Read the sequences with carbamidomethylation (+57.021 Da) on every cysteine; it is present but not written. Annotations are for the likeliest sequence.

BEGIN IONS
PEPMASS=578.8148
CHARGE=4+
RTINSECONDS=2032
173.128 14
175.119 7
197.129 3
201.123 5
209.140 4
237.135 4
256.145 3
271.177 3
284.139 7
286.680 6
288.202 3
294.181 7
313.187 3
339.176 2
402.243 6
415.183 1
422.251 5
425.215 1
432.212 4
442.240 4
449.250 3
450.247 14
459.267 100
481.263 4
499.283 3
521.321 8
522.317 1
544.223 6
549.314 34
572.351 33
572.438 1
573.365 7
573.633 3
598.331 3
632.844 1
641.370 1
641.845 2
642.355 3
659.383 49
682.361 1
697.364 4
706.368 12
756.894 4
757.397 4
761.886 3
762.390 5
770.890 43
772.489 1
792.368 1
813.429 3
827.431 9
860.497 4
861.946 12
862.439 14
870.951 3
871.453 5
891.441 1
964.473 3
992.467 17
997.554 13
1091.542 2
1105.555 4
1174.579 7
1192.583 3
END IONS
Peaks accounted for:
| m/z | ion |
|---|---|
| 173.128 | internal LS-28 |
| 175.119 | y1 |
| 197.129 | internal VP |
| 201.123 | internal LS |
| 209.140 | internal HV-28 |
| 237.135 | internal HV |
| 271.177 | y2-17 |
| 286.680 | y5(2+) |
| 288.202 | y2 |
| 313.187 | b3 |
| 402.243 | y3 |
| 415.183 | internal PTSE |
| 422.251 | a4 |
| 442.240 | y4-17 |
| 449.250 | internal PTLH |
| 450.247 | b4 |
| 459.267 | y4 |
| 499.283 | b9(2+) |
| 521.321 | a5 |
| 544.223 | internal PTSEE |
| 549.314 | b5 |
| 572.351 | y5 |
| 598.331 | b11(2+) |
| 632.844 | b12-18(2+) |
| 641.370 | y6-18 |
| 641.845 | b12(2+) |
| 642.355 | y6-17 |
| 659.383 | y6 |
| 697.364 | b13-18(2+) |
| 706.368 | b13(2+) |
| 761.886 | b14-18(2+) |
| 762.390 | b14-18(2+) iso1 |
| 770.890 | b14(2+) |
| 827.431 | b15(2+) |
| 860.497 | b8 |
| 861.946 | b16-18(2+) |
| 862.439 | b16-17(2+) |
| 870.951 | b16(2+) |
| 871.453 | b16(2+) iso1 |
| 997.554 | b9 |
Best hit: LAQHVPTLHPTSEELSIGNIR, probability 0.99
Modifications: none
Elemental formula: C101H166N30O32
Calculated monoisotopic mass: 2311.2284 Da
Explained intensity: 83%
Cleavages seen: 15 of 20
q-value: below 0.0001
Protein match: small monomeric GTPase (NEZAVI_LOCUS15183, A0A9P0HSI1)
Protein's organism: Nezara viridula

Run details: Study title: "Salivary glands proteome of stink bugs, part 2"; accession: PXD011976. Derived from Nezara viridula. The sample: material: salivary glands; sex and stage: mature female; extract: soluble protein extract, trypsin digest. Protein digestion was performed with trypsin. Mass spectrometer: Q Exactive Plus.